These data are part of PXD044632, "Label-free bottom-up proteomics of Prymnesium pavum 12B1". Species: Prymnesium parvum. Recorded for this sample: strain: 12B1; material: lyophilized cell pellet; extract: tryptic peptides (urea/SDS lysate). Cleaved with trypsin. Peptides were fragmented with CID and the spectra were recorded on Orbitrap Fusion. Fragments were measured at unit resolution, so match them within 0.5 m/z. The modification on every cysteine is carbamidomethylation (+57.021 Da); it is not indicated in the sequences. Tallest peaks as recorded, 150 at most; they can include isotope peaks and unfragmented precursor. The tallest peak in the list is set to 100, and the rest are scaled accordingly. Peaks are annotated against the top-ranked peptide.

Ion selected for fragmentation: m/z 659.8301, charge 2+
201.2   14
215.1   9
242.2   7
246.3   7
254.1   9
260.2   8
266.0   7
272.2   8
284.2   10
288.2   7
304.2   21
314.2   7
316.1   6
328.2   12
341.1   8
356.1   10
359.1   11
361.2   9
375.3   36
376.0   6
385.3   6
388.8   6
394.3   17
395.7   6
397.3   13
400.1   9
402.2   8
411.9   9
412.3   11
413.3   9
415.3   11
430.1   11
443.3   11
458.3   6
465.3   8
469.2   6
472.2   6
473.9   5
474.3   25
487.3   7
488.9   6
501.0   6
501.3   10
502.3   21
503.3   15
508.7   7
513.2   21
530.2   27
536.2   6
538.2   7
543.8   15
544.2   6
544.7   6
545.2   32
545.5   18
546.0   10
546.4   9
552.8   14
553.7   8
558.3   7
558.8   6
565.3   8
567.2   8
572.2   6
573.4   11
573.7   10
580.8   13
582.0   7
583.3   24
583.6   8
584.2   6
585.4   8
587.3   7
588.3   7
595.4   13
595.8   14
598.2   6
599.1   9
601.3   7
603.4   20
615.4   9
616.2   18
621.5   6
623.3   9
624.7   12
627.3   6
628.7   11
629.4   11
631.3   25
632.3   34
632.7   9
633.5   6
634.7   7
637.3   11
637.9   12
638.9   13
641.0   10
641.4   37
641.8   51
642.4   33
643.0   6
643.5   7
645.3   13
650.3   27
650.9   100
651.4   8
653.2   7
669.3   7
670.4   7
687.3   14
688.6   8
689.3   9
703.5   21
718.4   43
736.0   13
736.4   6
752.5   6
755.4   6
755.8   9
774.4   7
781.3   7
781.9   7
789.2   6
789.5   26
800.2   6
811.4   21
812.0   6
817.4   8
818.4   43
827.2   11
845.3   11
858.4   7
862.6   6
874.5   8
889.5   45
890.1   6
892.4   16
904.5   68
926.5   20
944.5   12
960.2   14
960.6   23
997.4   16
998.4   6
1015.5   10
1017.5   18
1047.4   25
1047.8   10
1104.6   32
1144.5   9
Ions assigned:
304.2	y2+ +ER
375.3	y3+ +A
474.3	y4+ +V
545.2	y5+ +A
632.3	y6+ +S
703.5	y7+ +A
818.4	y8+ +D
889.5	y9+ +A
960.6	y10+ +A
1047.4	y11+ +S
272.2	b3+ +ASL
359.1	b4+ +S
430.1	b5+ +A
501.3	b6+ +A
616.2	b7+ +D
687.3	b8+ +A
774.4	b9+ +S
845.3	b10+ +A
944.5	b11+ +V
1015.5	b12+ +A
1144.5	b13+ +E
254.1	b3-H2O+
341.1	b4-H2O+
412.3	b5-H2O+
669.3	b8-H2O+
926.5	b11-H2O+
402.2	a5+
650.9	parent-H2O++
Likeliest peptide: ASLSAADASAVAER - 0.99
Elemental formula: C53H91N17O22
Calculated mass: 1317.6525 Da
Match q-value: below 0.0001
Protein match: ABC transporter domain-containing protein (AB1Y20_007851, A0AB34IT28)
Neutral mass: 1317.646 Da
Order not fixed by the main ion series: A1-L3